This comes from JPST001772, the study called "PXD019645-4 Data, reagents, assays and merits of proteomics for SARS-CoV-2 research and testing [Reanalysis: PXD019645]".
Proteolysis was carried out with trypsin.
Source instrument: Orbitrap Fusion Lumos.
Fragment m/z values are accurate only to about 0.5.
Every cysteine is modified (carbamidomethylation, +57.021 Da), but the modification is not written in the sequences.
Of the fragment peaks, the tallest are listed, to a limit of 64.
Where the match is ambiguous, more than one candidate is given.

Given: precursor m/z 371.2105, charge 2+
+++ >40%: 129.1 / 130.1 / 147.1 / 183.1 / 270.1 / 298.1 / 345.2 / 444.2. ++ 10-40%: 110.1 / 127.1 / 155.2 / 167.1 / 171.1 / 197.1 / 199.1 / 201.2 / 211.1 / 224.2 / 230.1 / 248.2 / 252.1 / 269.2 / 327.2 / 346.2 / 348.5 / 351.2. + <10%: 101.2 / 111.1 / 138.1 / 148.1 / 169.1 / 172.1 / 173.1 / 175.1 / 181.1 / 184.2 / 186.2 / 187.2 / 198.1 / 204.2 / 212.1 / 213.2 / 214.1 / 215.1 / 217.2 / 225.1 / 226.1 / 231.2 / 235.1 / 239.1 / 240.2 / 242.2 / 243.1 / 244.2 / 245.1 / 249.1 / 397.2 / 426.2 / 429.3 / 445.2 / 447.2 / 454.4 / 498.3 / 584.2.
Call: EAPVPTK 0.95
Molecular formula: C33H56N8O11
Mass error: -0.5 ppm
Intensity explained: 51%
Precursor neutral mass: 740.406 Da
Stretches of unproven order: E1-A2
Explained peaks: {"147.1": "y1", "248.2": "y2", "345.2": "y3", "444.2": "y4", "201.2": "b2", "298.1": "b3", "397.2": "b4", "129.1": "y1-H2O", "230.1": "y2-H2O", "327.2": "y3-H2O", "183.1": "b2-H2O", "173.1": "a2", "270.1": "a3", "445.2": "y4 M+1"}